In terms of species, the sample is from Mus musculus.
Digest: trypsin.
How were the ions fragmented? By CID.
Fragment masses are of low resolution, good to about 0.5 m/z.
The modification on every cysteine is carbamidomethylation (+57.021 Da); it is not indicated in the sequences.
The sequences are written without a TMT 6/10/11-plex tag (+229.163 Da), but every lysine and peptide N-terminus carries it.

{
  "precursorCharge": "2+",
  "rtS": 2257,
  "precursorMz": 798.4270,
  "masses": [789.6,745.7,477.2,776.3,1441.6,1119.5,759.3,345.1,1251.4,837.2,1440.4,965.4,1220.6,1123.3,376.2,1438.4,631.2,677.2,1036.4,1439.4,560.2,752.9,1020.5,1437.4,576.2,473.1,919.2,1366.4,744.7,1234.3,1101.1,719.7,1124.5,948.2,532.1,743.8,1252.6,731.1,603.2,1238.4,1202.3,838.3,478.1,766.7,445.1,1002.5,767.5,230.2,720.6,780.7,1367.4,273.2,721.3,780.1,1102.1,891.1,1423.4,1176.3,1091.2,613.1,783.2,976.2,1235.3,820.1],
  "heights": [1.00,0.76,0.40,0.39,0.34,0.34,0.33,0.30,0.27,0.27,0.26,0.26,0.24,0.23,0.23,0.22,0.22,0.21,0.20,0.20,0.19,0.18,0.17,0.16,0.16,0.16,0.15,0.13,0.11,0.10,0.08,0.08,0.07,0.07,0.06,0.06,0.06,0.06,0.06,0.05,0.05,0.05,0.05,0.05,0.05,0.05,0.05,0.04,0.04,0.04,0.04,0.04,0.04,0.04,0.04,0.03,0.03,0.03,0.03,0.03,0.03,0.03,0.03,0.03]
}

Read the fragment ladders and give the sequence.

Since the precursor at m/z 798.4270 has charge 2+, its neutral mass is 1594.839 Da.

y series | from C-terminus | start H2O + H+ (19.018):
y1 376.2: +357.2 = K(+229.16)
y2 477.2: +101.0 = T
y3 576.2: +99.0 = V
y4 677.2: +101.0 = T
y5 837.2: +160.0 = C(+57.02)
y6 965.4: +128.2 = Q
y7 1036.4: +71.0 = A
y8 1123.3: +86.9 = S
y9 1251.4: +128.1 = Q
From the last y ion to the whole peptide (MH+): 344.4 = D with the terminal +229.16

b series, read from the N-terminus, beginning at a proton (1.007):
b1 345.1: +344.1 = D with the terminal +229.16
b2 473.1: +128.0 = Q
b3 560.2: +87.1 = S
b4 631.2: +71.0 = A
b5 759.3: +128.1 = Q
b6 919.2: +159.9 = C(+57.02)
b7 1020.5: +101.3 = T
b8 1119.5: +99.0 = V
b9 1220.6: +101.1 = T
From the final b ion to the full peptide (MH+, water subtracted): 357.2 = K(+229.16)

DQSAQCTVTK matches; calculated mass 1594.839 Da.

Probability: 0.99
Ion assignments: 345.1 is b_1; 376.2 is y_1; 445.1 is a_2; 473.1 is b_2; 477.2 is y_2; 478.1 is y_2 isotope; 532.1 is a_3; 560.2 is b_3; 576.2 is y_3; 603.2 is a_4; 613.1 is b_4-H2O; 631.2 is b_4; 677.2 is y_4; 759.3 is b_5; 789.6 is precursor-H2O++; 837.2 is y_5; 838.3 is y_5 isotope; 919.2 is b_6; 948.2 is y_6-NH3; 965.4 is y_6; 1002.5 is b_7-H2O; 1020.5 is b_7; 1036.4 is y_7; 1119.5 is b_8; 1123.3 is y_8; 1124.5 is y_8 isotope; 1202.3 is b_9-H2O; 1220.6 is b_9; 1251.4 is y_9; 1252.6 is y_9 isotope